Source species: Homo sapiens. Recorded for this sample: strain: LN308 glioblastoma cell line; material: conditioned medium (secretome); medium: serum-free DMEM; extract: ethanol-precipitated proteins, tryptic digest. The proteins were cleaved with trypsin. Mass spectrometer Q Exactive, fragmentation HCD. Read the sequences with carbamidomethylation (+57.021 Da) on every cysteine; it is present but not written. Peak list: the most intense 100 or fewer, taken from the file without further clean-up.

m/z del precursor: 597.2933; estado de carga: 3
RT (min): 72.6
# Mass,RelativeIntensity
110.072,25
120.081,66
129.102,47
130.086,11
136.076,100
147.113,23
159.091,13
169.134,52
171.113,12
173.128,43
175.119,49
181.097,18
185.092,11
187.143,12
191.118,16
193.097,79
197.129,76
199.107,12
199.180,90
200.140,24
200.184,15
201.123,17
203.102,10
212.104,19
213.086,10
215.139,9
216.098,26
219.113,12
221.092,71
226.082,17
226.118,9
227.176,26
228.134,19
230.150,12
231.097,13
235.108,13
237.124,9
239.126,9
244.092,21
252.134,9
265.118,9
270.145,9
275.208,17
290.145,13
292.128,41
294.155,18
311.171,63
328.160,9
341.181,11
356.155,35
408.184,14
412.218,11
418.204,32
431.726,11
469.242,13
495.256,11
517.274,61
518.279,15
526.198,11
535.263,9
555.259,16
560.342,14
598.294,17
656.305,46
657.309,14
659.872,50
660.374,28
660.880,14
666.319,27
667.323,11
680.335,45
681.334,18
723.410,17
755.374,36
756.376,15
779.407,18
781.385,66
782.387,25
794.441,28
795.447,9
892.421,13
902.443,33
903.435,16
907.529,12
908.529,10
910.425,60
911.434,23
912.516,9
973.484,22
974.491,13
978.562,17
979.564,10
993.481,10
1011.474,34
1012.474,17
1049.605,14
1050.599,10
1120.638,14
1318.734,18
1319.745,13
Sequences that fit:
  [+26.0157]-VANPSGNLTETYVQDR, 85%
Theoretical neutral mass: 1788.8642 Da; Mass error: -3.4 ppm; Cleavages seen: 12 of 15; Protein: Filamin-A (FLNA, P21333); Observed mass: 1788.858 Da; Residues whose order the peaks leave open: V1-A2, P4-S5, G6-N7
Fragment matches: 136.076 (immonium Y) | 169.134 (a2) | 175.119 (y1) | 197.129 (b2) | 290.145 (y2) | 311.171 (b3) | 356.155 (int NPSG) | 418.204 (y3) | 469.242 (int PSGNL) | 495.256 (b5) | 517.274 (y4) | 518.279 (y4 iso1) | 666.319 (b7) | 667.323 (b7 iso1) | 680.335 (y5) | 681.334 (y5 iso1) | 779.407 (b8) | 781.385 (y6) | 782.387 (y6 iso1) | 892.421 (y7-H2O) | 910.425 (y7) | 911.434 (y7 iso1) | 1011.474 (y8) | 1012.474 (y8 iso1)